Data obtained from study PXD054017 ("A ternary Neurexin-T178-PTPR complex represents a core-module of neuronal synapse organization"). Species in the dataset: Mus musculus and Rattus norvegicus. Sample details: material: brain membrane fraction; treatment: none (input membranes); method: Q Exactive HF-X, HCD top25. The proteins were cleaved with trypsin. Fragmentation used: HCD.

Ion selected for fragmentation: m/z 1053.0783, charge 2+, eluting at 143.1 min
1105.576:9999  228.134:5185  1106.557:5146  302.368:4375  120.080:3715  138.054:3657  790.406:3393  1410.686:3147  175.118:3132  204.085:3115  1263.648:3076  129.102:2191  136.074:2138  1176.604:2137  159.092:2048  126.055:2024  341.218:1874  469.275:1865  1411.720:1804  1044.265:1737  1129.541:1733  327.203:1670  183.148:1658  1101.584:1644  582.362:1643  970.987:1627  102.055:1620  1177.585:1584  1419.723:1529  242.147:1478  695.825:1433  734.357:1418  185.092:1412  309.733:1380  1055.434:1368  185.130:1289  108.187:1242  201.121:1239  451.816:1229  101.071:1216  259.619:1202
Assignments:
ion	m/z
y11	1105.576
b2	228.134
imm F	120.080
y8	790.406
y14	1410.686
y13	1263.648
y1-H2O	129.102
y12	1176.604
b3	341.218
int(NLV)	327.203
b6	582.362
int(VAA)	242.147
Call: INLVAAIFSAPAFPAAVSSMK
Certainty: 90%
Close rivals: n/a
Molecular formula: C98H157N23O26S | Error: +1.4 ppm | Residues whose order the peaks leave open: I1-N2, V4-A6, P11-F13, P14-K21